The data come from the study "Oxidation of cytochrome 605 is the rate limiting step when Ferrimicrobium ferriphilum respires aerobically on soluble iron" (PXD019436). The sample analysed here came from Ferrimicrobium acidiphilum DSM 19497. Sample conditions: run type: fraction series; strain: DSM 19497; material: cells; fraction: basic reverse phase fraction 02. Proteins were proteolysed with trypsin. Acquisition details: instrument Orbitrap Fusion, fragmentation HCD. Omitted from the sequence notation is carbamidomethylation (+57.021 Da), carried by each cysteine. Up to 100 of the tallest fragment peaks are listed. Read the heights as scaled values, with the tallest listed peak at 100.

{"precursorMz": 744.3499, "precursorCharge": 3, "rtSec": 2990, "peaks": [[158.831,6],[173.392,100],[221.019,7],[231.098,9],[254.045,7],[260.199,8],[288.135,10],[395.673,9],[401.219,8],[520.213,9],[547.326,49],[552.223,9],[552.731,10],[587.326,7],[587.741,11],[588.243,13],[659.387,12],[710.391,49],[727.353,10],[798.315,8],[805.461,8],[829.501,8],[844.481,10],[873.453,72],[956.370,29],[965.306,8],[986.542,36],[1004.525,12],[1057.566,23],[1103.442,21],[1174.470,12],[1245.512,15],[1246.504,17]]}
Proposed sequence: SDVAM[Oxidation]YDSAFAALYYPW[Trp->Kynurenin]IK
Match confidence: fairly confident, 85%
Other possibilities: something else (doubtful, 15%)
Mods: oxidation on M5 and oxidation to kynurenine on W17
Calculated mass: 2230.0293 Da
Precursor mass error: -0.6 ppm
Cleavages seen: 9 of 18
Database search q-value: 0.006
Protein's organism: Ferrimicrobium acidiphilum
Observed mass: 2230.028 Da
Residues whose order the peaks leave open: S1-M5, Y6-A9, P16-W17, I18-K19
Peak annotations: 873.453 (y6), 710.391 (y5), 547.326 (y4), 986.542 (y7), 956.370 (b9), 1057.566 (y8), 1103.442 (b10), 1245.512 (b12), 1174.470 (b11), 288.135 (internal-PW[Trp->Kynurenin]), 520.213 (b5), 401.219 (internal-PW[Trp->Kynurenin]I), 260.199 (y2)